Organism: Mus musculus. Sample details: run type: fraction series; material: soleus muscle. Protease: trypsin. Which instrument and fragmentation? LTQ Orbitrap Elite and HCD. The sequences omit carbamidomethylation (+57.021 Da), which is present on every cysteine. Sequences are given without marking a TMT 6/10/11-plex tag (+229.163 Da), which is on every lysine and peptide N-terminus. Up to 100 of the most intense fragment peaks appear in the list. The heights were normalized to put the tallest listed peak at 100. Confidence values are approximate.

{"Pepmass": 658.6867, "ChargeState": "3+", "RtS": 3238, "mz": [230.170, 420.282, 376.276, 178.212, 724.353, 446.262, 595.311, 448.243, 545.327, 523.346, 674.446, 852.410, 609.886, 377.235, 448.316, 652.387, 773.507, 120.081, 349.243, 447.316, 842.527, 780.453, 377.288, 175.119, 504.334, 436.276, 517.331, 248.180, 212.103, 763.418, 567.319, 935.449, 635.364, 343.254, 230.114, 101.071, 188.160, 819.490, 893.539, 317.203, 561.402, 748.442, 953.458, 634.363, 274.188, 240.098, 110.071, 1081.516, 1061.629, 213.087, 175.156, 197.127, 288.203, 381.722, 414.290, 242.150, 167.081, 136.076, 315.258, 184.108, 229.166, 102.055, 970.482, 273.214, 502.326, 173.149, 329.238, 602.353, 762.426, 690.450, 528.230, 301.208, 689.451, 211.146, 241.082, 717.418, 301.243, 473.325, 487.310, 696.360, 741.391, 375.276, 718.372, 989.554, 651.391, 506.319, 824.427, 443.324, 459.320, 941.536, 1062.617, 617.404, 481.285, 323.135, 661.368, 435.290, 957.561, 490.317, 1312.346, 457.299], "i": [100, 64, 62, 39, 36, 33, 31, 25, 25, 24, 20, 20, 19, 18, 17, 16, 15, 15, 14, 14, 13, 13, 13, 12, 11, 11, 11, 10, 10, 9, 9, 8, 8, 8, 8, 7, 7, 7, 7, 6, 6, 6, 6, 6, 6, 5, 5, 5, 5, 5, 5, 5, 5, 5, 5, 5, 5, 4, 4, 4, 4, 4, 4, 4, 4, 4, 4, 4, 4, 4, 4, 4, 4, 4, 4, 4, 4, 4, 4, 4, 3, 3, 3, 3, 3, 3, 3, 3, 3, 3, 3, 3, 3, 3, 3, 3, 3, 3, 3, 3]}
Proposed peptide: SMFEQTQIQEFK
Probability correct: 0.99
Mods: only the fixed ones; Elemental formula: C83[13C]8H142N18[15N]2O26S; Matched intensity: 41%; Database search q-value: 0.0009
Annotation: 101.071: immonium Q, 102.055: immonium E, 120.081: immonium F, 230.170: tag ion, 317.203: b1, 376.276: y1, 381.722: y4-H2O^2+, 448.243: b2, 506.319: y2-NH3, 523.346: y2, 567.319: a3, 595.311: b3, 635.364: y3-NH3, 652.387: y3, 696.360: a4, 724.353: b4, 762.426: y4-H2O, 763.418: y4-NH3, 780.453: y4, 852.410: b5, 893.539: y5, 935.449: b6-H2O, 953.458: b6, 1081.516: b7